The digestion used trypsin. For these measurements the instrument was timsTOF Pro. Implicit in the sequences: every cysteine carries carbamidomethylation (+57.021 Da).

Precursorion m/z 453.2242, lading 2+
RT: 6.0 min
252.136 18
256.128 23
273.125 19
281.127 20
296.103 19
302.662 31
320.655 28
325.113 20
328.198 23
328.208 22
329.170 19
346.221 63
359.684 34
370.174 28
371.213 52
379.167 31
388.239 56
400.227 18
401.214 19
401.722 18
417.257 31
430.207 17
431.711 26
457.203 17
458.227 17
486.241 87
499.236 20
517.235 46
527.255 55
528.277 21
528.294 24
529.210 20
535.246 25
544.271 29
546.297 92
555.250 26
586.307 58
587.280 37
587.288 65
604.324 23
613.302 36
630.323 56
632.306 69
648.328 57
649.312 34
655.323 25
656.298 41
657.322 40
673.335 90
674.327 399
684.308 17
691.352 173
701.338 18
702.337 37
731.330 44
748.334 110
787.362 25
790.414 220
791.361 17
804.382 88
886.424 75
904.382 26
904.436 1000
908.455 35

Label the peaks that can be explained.
388.239 [y(3)], 252.136 [y(4)²⁺], 604.324 [y(5)], 302.662 [y(5)²⁺], 691.352 [y(6)], 790.414 [y(7)], 731.330 [b(7)], 371.213 [y(3)-NH3], 486.241 [y(4)-NH3], 586.307 [y(5)-H2O], 587.288 [y(5)-NH3], 673.335 [y(6)-H2O], 674.327 [y(6)-NH3], 430.207 [int TDGR]

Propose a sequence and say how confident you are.
- DVSTDGRR, probability 0.99

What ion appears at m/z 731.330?
mz=731.330; ion=b(7); description=the first 7 residues (DVSTDGR), charge 1+